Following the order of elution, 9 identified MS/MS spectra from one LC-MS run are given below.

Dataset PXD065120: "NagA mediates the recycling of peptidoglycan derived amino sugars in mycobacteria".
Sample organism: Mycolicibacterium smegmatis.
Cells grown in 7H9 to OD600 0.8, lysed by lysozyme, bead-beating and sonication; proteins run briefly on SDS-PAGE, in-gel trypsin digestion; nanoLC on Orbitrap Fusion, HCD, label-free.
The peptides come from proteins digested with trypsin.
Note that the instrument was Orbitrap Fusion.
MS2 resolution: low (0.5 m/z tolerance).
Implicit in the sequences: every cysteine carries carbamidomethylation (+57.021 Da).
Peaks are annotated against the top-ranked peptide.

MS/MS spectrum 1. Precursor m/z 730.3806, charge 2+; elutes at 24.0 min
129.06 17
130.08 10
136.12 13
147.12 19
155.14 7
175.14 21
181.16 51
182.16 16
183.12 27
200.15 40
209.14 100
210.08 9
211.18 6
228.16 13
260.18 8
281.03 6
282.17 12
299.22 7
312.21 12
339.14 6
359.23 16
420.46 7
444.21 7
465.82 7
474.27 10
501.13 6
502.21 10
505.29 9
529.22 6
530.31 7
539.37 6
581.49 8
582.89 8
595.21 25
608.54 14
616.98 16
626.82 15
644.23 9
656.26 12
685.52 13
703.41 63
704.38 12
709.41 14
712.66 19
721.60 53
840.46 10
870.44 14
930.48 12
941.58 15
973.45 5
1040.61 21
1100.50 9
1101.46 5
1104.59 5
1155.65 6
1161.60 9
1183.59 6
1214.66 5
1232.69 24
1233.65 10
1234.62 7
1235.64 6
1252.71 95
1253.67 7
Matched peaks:
* 703.41 = y7
* 721.60 = precursor-H2O²⁺
* 200.15 = a2
* 1232.69 = y12
* 147.12 = y1
* 129.06 = y1-H2O
* 616.98 = y12²⁺
* 941.58 = y9
* 228.16 = b2
* 136.12 = imm Y
* 282.17 = b3-NH3
* 704.38 = y7 13C
* 502.21 = b5-NH3
* 840.46 = y8
* 1233.65 = y12 13C
* 1161.60 = y11
* 505.29 = y5
* 260.18 = y2
* 581.49 = y11²⁺
* 299.22 = b3
* 281.03 = b3-H2O
* 501.13 = b5-H2O
* 1183.59 = b12-NH3
* 339.14 = b4-NH3
* 1214.66 = y12-H2O
* 1104.59 = y10
Peptide: QVAGYTHPTSGTIK
Confidence in the match: 99%
Not ruled out: none
Theoretical neutral mass: 1458.7467 Da | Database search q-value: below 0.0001 | Precursor neutral mass: 1458.747 Da | Order taken from the database: Q1-V2, P8-T9, S10-T12

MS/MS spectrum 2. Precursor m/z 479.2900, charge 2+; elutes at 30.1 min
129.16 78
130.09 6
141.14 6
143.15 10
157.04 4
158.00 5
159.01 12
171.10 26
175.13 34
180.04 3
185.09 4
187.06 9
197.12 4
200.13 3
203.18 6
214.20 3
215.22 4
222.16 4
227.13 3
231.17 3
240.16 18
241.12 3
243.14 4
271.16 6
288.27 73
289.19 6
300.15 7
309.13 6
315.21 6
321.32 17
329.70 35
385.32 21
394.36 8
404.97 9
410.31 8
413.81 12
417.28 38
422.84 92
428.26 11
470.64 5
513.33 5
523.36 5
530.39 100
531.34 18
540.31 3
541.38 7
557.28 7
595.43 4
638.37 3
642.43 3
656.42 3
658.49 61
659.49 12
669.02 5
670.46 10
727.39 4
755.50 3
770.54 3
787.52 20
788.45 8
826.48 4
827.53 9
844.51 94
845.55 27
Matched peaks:
* 530.39 = y4
* 844.51 = y7
* 422.84 = y7²⁺
* 288.27 = y2
* 658.49 = y5
* 417.28 = y3
* 329.70 = y5²⁺
* 175.13 = y1
* 845.55 = y7 13C
* 171.10 = b2
* 385.32 = y6-H2O²⁺
* 787.52 = y6
* 531.34 = y4 13C
* 413.81 = y7-H2O²⁺
* 659.49 = y5 13C
* 428.26 = b4
* 670.46 = b6
* 143.15 = a2
* 827.53 = y7-NH3
* 410.31 = b4-H2O
* 788.45 = y6 13C
* 394.36 = y6²⁺
* 300.15 = b3
* 541.38 = b5
* 523.36 = b5-H2O
* 826.48 = y7-H2O
* 642.43 = a6
* 770.54 = y6-NH3
* 755.50 = a7
Peptide: IGEKLELR
Confidence in the match: 99%
Not ruled out: none
Theoretical neutral mass: 956.5655 Da | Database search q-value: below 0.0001 | Precursor neutral mass: 956.565 Da | Order taken from the database: none

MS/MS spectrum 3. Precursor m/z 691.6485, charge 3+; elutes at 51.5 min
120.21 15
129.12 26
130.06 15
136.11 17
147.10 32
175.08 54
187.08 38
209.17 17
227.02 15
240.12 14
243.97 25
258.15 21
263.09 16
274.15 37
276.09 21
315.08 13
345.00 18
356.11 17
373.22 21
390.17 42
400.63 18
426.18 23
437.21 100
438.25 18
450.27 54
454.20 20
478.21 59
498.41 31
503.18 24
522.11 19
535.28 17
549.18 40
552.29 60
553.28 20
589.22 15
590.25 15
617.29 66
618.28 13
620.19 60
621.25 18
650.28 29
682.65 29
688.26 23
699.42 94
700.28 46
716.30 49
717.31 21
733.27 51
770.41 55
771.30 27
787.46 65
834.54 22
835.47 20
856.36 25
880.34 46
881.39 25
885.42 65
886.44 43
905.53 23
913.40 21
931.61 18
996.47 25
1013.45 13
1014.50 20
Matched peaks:
* 437.21 = y3
* 699.42 = y5
* 617.29 = b6
* 787.46 = b8
* 885.42 = y7
* 552.29 = y4
* 770.41 = y6
* 175.08 = y1
* 716.30 = b7
* 700.28 = y5 13C
* 886.44 = y7 13C
* 274.15 = y2
* 771.30 = y6 13C
* 996.47 = y8-NH3
* 856.36 = b9-H2O
* 905.53 = y16-H2O²⁺
* 688.26 = b14²⁺ or a7
* 426.18 = a5
* 913.40 = b10-H2O
* 717.31 = b7 13C
* 553.28 = y4 13C
* 454.20 = b5
* 438.25 = y3 13C
* 136.11 = imm Y
* 535.28 = y4-NH3
* 120.21 = imm F
* 618.28 = b6 13C
* 1013.45 = y8
Peptide: SGTAHYVASGEQDAFDYVR
Confidence in the match: 99%
Not ruled out: none
Theoretical neutral mass: 2071.9235 Da | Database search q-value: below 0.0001 | Precursor neutral mass: 2071.924 Da | Order taken from the database: S1-H5, S9-E11

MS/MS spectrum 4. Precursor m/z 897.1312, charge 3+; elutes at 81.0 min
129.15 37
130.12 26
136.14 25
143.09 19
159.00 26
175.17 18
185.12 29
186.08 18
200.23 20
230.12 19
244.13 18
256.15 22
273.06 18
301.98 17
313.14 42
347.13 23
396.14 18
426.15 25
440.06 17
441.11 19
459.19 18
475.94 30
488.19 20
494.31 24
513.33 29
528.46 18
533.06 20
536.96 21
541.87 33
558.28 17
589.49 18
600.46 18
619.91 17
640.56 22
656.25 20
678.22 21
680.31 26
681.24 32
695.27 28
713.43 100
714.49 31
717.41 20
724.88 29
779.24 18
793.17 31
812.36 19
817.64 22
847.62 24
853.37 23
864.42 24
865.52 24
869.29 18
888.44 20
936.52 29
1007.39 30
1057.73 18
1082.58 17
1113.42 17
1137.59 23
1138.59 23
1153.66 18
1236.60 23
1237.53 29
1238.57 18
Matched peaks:
* 713.43 = b7
* 129.15 = a1 or y1-H2O
* 541.87 = b12²⁺
* 714.49 = b7 13C
* 513.33 = b5
* 680.31 = y6
* 494.31 = y4
* 864.42 = y8
* 347.13 = y3
* 1137.59 = y11
* 1236.60 = y12
* 640.56 = b15-H2O²⁺
* 1153.66 = b13
* 600.46 = b6
* 1082.58 = b12
Peptide: RGISVSLPSAGGASGGVVDSAALGEFAEK
Confidence in the match: 99%
Not ruled out: none
Theoretical neutral mass: 2688.3719 Da | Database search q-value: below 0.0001 | Precursor neutral mass: 2688.372 Da | Order taken from the database: R1-V5, P8-G12, S14-V17, D19-A21, A22-L23, G24-E25, A27-K29

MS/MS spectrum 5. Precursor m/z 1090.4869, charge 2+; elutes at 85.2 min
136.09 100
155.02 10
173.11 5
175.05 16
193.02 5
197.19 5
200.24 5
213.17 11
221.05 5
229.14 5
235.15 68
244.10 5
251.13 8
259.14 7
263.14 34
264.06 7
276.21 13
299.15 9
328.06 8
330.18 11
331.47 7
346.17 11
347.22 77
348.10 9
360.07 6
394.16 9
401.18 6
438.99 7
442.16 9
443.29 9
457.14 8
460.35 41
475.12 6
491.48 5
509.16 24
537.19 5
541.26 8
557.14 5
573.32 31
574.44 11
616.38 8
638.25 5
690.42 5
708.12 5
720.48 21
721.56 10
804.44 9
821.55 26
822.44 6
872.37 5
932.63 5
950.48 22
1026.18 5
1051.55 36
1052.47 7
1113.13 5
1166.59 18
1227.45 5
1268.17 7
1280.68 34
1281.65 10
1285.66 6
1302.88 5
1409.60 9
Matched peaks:
* 136.09 = imm Y
* 347.22 = y3
* 235.15 = a2
* 460.35 = y4
* 1051.55 = y9
* 263.14 = b2
* 1280.68 = y11
* 573.32 = y5
* 821.55 = y7
* 950.48 = y8
* 720.48 = y6
* 1166.59 = y10
* 175.05 = y1
* 276.21 = y2
* 330.18 = y3-NH3
* 574.44 = y5 13C
* 1281.65 = y11 13C
* 721.56 = y6 13C
* 1409.60 = y12
* 804.44 = y7-NH3
* 541.26 = b4
* 1052.47 = y9 13C
* 259.14 = y2-NH3
* 822.44 = y7 13C
* 638.25 = b5-H2O
* 932.63 = y8-H2O
* 872.37 = a7
Peptide: VYYDDDENDTETFLIATR
Confidence in the match: 99%
Not ruled out: none
Theoretical neutral mass: 2178.9593 Da | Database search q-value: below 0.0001 | Precursor neutral mass: 2178.959 Da | Order taken from the database: V1-Y2, Y3-D4

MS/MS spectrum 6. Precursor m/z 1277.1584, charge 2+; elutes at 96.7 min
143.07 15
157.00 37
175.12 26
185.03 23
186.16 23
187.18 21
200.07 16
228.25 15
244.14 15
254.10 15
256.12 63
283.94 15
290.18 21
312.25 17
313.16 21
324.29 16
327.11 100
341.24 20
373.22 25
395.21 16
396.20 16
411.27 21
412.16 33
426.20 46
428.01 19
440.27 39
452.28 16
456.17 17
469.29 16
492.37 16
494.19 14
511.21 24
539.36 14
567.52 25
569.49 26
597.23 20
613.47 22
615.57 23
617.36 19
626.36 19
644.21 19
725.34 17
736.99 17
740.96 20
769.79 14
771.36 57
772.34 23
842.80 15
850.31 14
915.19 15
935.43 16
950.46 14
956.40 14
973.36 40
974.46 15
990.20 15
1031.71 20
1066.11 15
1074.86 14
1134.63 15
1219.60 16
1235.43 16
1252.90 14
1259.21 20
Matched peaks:
* 327.11 = b4
* 256.12 = b3
* 771.36 = y7
* 973.36 = y9
* 440.27 = b5
* 157.00 = a2
* 412.16 = a5
* 175.12 = y1
* 567.52 = y5
* 511.21 = a6
* 772.34 = y7 13C
* 185.03 = b2
* 411.27 = y3
* 736.99 = y14²⁺
* 312.25 = y2
* 725.34 = b8
* 1219.60 = y11
* 1235.43 = b14
* 974.46 = y9 13C
* 228.25 = a3
* 915.19 = y18²⁺
* 956.40 = y9-NH3
* 539.36 = b6
Peptide: ALAALVEGPDGSPGVFVSDGFGVVHR
Confidence in the match: 99%
Not ruled out: none
Theoretical neutral mass: 2552.3023 Da | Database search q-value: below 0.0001 | Precursor neutral mass: 2552.302 Da | Order taken from the database: A1-L2, E7-G8, P9-S12, P13-G14, F16-V17, S18-D19, G20-F21, G22-V23

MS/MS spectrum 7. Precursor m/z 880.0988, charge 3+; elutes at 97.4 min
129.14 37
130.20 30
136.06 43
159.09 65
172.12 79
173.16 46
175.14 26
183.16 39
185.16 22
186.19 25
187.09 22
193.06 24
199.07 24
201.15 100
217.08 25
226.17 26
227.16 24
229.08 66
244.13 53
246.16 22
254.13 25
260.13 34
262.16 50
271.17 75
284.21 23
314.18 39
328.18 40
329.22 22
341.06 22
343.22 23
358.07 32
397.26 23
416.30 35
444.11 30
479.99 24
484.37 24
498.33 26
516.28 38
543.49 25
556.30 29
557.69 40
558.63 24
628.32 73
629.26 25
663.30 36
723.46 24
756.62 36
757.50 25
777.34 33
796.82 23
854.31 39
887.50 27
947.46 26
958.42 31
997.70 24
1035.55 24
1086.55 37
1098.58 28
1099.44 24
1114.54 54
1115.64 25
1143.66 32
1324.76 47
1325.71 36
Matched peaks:
* 201.15 = b2
* 159.09 = imm W
* 1114.54 = y9
* 1324.76 = y11
* 183.16 = b2-H2O
* 129.14 = y1-H2O
* 1086.55 = b10
* 663.30 = y11²⁺
* 1325.71 = y11 13C
* 260.13 = y2
* 777.34 = y13²⁺
* 444.11 = b4
* 1115.64 = y9 13C
Peptide: LSQDVGENGWPMPLPEELRDDLK
Confidence in the match: 90%
Not ruled out: none
Theoretical neutral mass: 2637.2745 Da | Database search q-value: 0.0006 | Precursor neutral mass: 2637.275 Da | Order taken from the database: L1-S2, Q3-D4, V5-W10, P11-M12, P13-L14, P15-D21, L22-K23

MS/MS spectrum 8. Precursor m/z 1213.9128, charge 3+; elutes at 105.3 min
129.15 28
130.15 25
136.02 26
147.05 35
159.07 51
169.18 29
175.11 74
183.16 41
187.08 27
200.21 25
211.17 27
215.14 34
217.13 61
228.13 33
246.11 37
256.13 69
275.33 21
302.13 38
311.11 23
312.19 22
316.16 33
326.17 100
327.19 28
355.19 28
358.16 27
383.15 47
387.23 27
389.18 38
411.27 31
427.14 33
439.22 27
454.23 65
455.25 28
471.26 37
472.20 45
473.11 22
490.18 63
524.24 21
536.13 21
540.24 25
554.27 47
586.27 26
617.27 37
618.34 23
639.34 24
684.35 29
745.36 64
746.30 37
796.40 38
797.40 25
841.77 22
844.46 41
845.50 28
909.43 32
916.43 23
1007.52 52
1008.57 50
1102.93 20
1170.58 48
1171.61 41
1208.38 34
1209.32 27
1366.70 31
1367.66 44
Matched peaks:
* 175.11 = y1
* 256.13 = b3-H2O
* 454.23 = y4
* 745.36 = y6
* 490.18 = b5
* 1007.52 = y8
* 159.07 = imm W
* 1170.58 = y9
* 383.15 = y3
* 472.20 = b5-H2O
* 844.46 = y7
* 1171.61 = y9 13C
* 389.18 = b4
* 246.11 = y2
* 617.27 = y5
* 746.30 = y6 13C
* 147.05 = a2
* 228.13 = y2-H2O
* 1366.70 = y11
* 845.50 = y7 13C
* 586.27 = y9²⁺
* 136.02 = imm Y
Peptide: SSVDTPIDIDLELWSSASNENPVYYVQYAHAR
Confidence in the match: 90%
Not ruled out: none
Theoretical neutral mass: 3638.7165 Da | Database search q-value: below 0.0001 | Precursor neutral mass: 3638.717 Da | Order taken from the database: S1-D4, P6-N21, P22-V23

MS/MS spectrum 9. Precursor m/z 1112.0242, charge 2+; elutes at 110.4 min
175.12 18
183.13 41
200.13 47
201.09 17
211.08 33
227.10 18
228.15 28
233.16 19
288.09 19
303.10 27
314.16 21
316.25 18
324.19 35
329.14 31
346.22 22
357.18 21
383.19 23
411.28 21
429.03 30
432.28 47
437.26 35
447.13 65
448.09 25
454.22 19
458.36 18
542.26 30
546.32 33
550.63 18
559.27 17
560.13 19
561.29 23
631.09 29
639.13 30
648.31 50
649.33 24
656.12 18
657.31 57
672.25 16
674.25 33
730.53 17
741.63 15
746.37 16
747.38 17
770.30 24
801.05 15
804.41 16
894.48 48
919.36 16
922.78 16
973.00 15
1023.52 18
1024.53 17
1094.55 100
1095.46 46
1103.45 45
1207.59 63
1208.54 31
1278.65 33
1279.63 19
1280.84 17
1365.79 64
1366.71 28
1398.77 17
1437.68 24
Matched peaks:
* 1103.45 = precursor-H2O²⁺
* 329.14 = b3
* 542.26 = b5
* 561.29 = y11²⁺
* 175.12 = y1
* 919.36 = y9
* 804.41 = y8
Peptide: QTVRGSRDMADSDASAGELTR
Confidence in the match: 90%
Not ruled out: none
Theoretical neutral mass: 2222.0346 Da | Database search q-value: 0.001 | Precursor neutral mass: 2222.034 Da | Order taken from the database: Q1-V3, R4-G5, S6-A10, D11-S12, A14-T20